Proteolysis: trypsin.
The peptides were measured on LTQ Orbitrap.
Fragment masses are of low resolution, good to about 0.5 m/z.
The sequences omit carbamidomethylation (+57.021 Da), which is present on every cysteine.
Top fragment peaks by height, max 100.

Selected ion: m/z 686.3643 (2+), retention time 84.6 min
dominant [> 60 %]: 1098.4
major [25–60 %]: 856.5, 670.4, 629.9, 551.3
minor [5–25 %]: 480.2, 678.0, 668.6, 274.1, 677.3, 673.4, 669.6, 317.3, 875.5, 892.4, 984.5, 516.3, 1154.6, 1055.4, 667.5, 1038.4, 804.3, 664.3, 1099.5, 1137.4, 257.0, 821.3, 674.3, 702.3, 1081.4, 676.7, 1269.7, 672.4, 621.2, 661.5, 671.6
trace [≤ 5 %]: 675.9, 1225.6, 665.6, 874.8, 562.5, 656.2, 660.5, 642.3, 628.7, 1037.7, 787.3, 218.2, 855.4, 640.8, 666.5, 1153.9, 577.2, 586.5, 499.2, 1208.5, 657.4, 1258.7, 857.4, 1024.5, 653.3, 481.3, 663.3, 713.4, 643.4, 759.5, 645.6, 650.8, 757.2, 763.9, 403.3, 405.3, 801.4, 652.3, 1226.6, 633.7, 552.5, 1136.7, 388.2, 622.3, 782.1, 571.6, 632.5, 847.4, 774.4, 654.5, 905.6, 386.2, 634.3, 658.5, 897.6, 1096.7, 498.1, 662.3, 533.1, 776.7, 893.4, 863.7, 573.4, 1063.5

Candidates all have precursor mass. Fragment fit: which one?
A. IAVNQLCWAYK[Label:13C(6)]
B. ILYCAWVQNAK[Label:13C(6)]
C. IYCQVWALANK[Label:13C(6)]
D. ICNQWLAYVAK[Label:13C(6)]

D, namely ICNQWLAYVAK[Label:13C(6)]. Matched b and y fragment ions: 3 for A, 4 for B, 3 for C and 10 for D.

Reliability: 0.98
Fragment ions: {"b2": 274.1, "b3": 388.2, "b4-NH3": 499.2, "b4": 516.3, "y10(2+)": 629.9, "y6": 670.4, "y6 13C": 671.6, "precursor-H2O(2+)": 677.3, "b5": 702.3, "y7": 856.5, "y7 13C": 857.4, "y8": 984.5, "y9": 1098.4, "y9 13C": 1099.5, "y10": 1258.7}